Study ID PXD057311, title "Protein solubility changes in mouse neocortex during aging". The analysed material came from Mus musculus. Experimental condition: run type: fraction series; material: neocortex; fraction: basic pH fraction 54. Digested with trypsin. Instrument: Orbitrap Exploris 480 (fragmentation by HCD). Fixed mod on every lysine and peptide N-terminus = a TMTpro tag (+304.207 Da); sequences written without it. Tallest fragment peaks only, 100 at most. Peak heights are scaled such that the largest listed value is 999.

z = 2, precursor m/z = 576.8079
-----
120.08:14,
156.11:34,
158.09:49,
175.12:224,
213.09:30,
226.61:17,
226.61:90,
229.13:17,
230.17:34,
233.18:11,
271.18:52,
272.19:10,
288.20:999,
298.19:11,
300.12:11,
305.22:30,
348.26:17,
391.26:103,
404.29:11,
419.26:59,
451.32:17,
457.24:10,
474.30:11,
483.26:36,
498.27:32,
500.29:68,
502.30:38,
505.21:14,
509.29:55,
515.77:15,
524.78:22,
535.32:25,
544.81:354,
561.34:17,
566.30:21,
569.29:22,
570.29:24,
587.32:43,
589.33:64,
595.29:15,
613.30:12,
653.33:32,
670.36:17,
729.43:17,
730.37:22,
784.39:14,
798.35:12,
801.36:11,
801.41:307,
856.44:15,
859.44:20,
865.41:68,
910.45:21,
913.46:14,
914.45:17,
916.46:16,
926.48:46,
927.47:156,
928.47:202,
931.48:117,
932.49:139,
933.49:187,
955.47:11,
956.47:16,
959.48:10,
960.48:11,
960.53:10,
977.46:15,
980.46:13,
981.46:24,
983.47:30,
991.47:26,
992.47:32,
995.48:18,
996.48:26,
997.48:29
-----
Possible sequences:
* NM[Oxidation]SPDLR: secure
Formula: C41[13C]7H82N12[15N]2O16S | Explained intensity: 59% | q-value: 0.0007 | From protein: Gamma-adducin (Add3, Q9QYB5)
Identified fragments: 158.09 (y1-NH3), 175.12 (y1), 213.09 (int PD), 271.18 (y2-NH3), 288.20 (y2), 300.12 (int SPD), 305.22 (cleaved tag), 391.26 (a1), 419.26 (b1), 483.26 (y4-NH3), 500.29 (y4), 502.30 (b2-CH4SO), 544.81 (p-CH4SO^2), 566.30 (b2), 570.29 (y5-NH3), 587.32 (y5), 589.33 (b3-CH4SO), 653.33 (b3), 670.36 (y6-CH4SO), 801.41 (b5-CH4SO), 865.41 (b5), 960.48 (b6-H2O)